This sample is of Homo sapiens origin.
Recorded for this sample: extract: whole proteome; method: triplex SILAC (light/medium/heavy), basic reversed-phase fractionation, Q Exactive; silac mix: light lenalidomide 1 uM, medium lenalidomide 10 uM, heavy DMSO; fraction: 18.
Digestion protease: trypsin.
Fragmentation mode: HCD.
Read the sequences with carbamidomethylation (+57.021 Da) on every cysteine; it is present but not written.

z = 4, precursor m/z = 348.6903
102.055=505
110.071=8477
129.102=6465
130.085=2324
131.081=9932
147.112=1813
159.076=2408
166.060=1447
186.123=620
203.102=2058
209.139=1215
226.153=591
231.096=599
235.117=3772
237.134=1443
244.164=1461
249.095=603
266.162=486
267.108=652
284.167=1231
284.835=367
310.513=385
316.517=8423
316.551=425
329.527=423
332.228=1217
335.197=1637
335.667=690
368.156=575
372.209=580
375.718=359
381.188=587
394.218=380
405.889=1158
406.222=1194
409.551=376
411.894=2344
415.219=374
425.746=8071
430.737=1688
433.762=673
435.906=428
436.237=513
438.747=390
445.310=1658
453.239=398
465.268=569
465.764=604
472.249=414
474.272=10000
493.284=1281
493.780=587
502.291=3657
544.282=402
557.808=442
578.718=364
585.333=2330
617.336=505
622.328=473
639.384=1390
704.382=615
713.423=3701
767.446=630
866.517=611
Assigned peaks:
Imm-E: 102.055
Imm-H: 110.071
y1-H2O: 129.102
y1-NH3: 130.085
a2: 131.081
y1: 147.112
b2: 159.076
y3: 332.228
y9+++: 335.197
TEH internal: 368.156
y7-NH3++: 375.718
y11+++: 411.894
y8++: 433.762
y4: 445.310
y9-NH3++: 493.780
y9++: 502.291
y10-H2O++: 557.808
y11++: 617.336
y6: 639.384
y7: 767.446
y8: 866.517
Top candidate: SATEHVQGHLGKK
Confidence: 0.99
Theoretical neutral mass: 1390.7317 Da
Precursor mass error: +0.3 ppm
Explained intensity: 43%
Backbone bonds with an ion: 8 of 12
Protein match: Beta-adrenergic receptor kinase 1 (GRK2, P25098)